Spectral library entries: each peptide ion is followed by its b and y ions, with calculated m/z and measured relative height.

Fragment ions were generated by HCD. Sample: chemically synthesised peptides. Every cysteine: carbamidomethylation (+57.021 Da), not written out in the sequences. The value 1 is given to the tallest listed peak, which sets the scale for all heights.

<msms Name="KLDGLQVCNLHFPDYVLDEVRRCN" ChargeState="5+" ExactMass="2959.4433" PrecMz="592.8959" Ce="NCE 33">
<Mz>133.061 242.186 328.192 352.685 357.213 377.727 414.235 417.206 449.193 474.719 512.581 527.319 531.261 561.603 580.796 605.294 607.290 639.835 644.984 655.377 662.327 682.999 704.362 713.369 719.841 736.342 754.446 768.367 769.365 819.409 833.405 841.901 910.431 966.973 1023.994</Mz>
<rel_int>0.18 0.05 0.10 0.16 0.12 0.01 0.41 0.39 0.04 0.23 0.10 0.75 0.87 0.01 0.35 0.03 0.21 0.06 0.04 0.42 0.46 0.13 0.03 0.05 0.13 0.62 0.08 1.00 0.70 0.07 0.16 0.64 0.35 0.06 0.06</rel_int>
<ann>"y1" "b2" "b6++" "y5++" "b3" "b7++" "b4" "y6++" "y3" "y7++" "y12+++" "b5" "y8++" "y13+++" "y9++" "y4" "y14+++" "b11++" "y15+++" "b6" "y10++" "y16+++" "y5" "b12++" "y11++" "y17+++" "b7" "y12++" "y18+++" "b14++" "y6" "y13++" "y14++" "y15++" "y16++"</ann>
</msms>

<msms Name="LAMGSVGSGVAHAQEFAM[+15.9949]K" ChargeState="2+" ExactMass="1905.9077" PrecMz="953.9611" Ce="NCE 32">
<Mz>147.113 185.128 294.148 365.185 373.190 460.222 512.254 641.296 674.819 724.354 767.870 769.355 796.380 840.392 861.901 897.419 977.451 1048.488 1138.567 1147.556 1204.578 1266.626 1291.610 1348.631 1395.669 1447.700 1534.732 1542.737 1591.753 1613.774</Mz>
<rel_int>0.18 0.53 0.39 0.32 0.20 0.12 0.20 0.17 0.27 0.16 0.13 0.21 0.26 0.37 0.35 0.20 0.41 0.45 0.20 0.14 0.37 0.24 0.36 1.00 0.34 0.24 0.18 0.18 0.11 0.23</rel_int>
<ann>"y1" "b2" "y2" "y3" "b4" "b5" "y4" "y5" "y13++" "y14++" "y15++" "y6" "y16++" "y7" "y17++" "y18++" "y8" "y9" "b13" "y10" "y11" "b14" "y12" "y13" "b15" "y14" "y15" "b16" "y16" "b17"</ann>
</msms>

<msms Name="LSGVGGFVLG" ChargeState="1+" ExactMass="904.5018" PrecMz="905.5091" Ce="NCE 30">
<Mz>189.123 201.123 258.145 288.192 357.213 414.235 471.256 618.325 717.393 830.477</Mz>
<rel_int>0.10 0.14 0.22 0.09 0.31 0.11 0.23 1.00 0.77 0.16</rel_int>
<ann>"y2" "b2" "b3" "y3" "b4" "b5" "b6" "b7" "b8" "b9"</ann>
</msms>

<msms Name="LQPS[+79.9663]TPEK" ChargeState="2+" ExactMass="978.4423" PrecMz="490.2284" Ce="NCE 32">
<Mz>147.113 242.150 276.155 369.657 373.208 474.256 738.307</Mz>
<rel_int>0.17 1.00 0.02 0.32 0.54 0.08 0.11</rel_int>
<ann>"y1" "b2" "y2" "y6++" "y3" "y4" "y6"</ann>
</msms>

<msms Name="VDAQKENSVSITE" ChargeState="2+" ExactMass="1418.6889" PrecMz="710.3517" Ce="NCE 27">
<Mz>148.060 215.103 249.108 286.140 362.192 414.198 449.224 529.759 636.825 671.336 785.379 872.411 971.479 1006.505 1058.511 1171.595</Mz>
<rel_int>0.12 0.11 1.00 0.05 0.06 0.06 0.09 0.07 0.13 0.05 0.03 0.08 0.18 0.06 0.19 0.12</rel_int>
<ann>"y1" "b2" "y2" "b3" "y3" "b4" "y4" "b10++" "b12++" "b6" "b7" "b8" "b9" "y9" "b10" "b11"</ann>
</msms>

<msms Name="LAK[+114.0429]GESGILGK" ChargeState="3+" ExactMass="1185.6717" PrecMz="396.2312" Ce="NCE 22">
<Mz>147.113 159.113 185.128 204.134 214.137 215.655 287.682 307.169 317.218 350.685 427.266 430.302 487.324 501.783 537.301 574.356 613.330 700.362 703.398 757.384 760.420 870.468</Mz>
<rel_int>0.18 0.07 0.32 0.55 0.05 0.09 0.30 0.14 1.00 0.09 0.09 0.23 0.59 0.84 0.98 0.79 0.16 0.15 0.08 0.38 0.34 0.17</rel_int>
<ann>"y1" "y3++" "b2" "y2" "b3++" "y4++" "y6++" "b5++" "y3" "b6++" "b3" "y4" "y5" "y9++" "y10++" "y6" "b5" "b6" "y7" "b7" "y8" "b8"</ann>
</msms>